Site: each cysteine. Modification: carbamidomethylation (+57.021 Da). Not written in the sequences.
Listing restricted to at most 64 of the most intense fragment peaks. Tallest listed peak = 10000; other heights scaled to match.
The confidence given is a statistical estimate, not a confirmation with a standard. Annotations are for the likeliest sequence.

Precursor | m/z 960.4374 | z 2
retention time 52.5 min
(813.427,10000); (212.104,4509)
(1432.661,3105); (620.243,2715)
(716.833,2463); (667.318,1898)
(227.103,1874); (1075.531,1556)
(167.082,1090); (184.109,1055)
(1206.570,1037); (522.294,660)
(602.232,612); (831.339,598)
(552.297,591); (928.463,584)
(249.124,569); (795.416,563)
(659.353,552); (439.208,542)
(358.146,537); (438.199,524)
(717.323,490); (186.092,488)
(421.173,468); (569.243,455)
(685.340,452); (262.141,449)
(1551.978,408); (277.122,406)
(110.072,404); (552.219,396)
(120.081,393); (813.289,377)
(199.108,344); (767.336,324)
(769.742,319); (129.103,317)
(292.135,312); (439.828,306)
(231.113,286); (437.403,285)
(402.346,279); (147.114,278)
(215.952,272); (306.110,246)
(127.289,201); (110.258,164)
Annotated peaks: 147.114 (y1); 262.141 (y2); 522.294 (y4); 659.353 (y5); 813.427 (y7); 928.463 (y8); 1075.531 (y9); 1206.570 (y10); 1432.661 (y12); 716.833 (y12^2); 277.122 (b2); 129.103 (y1-H2O); 795.416 (y7-H2O); 249.124 (a2); 184.109 (int. PN-CO); 199.108 (int. PE-CO); 212.104 (int. PN); 227.103 (int. PE); 358.146 (int. PEM); 438.199 (int. PNPE); 439.208 (int. PGHF); 552.297 (int. PGHFL); 569.243 (int. PNPEM); 620.243 (int. PEMFD); 110.072 (immonium H); 120.081 (immonium F)
First choice: EFPNPEMFDPGHFLDK, probability 0.99
Modifications: none
Formula: C89H122N20O26S
Calculated monoisotopic mass: 1918.8560 Da
Precursor mass error: +2.2 ppm
Share of listed intensity explained: 78%
Species: Homo sapiens
Neutral mass: 1918.860 Da
Order not shown by the fragments: E1-F2, P3-N4, P5-E6, P10-G11, F13-L14

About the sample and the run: This one is from Homo sapiens. The protease used was trypsin. The fragmentation method was HCD.